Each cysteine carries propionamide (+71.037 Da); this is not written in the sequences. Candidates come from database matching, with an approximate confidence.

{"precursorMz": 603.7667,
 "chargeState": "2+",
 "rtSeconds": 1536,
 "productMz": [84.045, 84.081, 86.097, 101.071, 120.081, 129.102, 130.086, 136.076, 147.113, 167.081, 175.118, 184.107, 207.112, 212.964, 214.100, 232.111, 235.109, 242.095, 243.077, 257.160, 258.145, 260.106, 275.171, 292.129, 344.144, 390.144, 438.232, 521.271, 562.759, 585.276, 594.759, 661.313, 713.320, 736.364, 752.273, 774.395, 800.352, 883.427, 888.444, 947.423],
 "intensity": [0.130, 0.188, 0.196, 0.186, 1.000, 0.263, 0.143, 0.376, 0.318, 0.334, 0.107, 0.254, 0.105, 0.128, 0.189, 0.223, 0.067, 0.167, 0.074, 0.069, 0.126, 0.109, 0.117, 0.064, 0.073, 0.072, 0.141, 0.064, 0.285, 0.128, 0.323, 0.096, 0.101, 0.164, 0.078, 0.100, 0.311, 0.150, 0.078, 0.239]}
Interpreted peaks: 84.05 is imm. Q-NH3 | 84.08 is imm. K-NH3 | 101.07 is a1 | 120.08 is imm. F | 129.10 is y1-H2O | 130.09 is y1-NH3 | 136.08 is imm. Y | 147.11 is y1 | 207.11 is internal FS-CO | 232.11 is a2 | 235.11 is internal FS | 242.10 is b2-H2O | 243.08 is b2-NH3 | 257.16 is y2-H2O | 258.15 is y2-NH3 | 260.11 is b2 | 275.17 is y2 | 292.13 is internal YQ | 390.14 is b3-NH3 | 438.23 is y3 | 521.27 is y4-CH4SO | 585.28 is y4 | 594.76 is precursor-H2O++ | 713.32 is y5 | 736.36 is y6-CH4SO | 752.27 is b6-NH3 | 800.35 is y6 | 883.43 is y7-CH4SO | 947.42 is y7
Possible identities:
  QMFSQM(+15.99)YQK [0.99]
Mods: oxidation on M6
Chemical formula: C52H79N13O16S2
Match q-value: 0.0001
Protein: Annexin A7 (ANXA7, P20072)
Protein positions: 431-439
Organism: Bos taurus
Precursor neutral mass: 1205.519 Da

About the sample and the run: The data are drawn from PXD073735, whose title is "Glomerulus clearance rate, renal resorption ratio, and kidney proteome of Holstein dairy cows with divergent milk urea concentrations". The sample was taken from Bos taurus. The sample: strain: German Holstein; material: kidney cortex and medulla; medium: total mixed ration, 15% crude protein. The peptides come from proteins digested with trypsin. The instrument in this experiment was Q Exactive HF.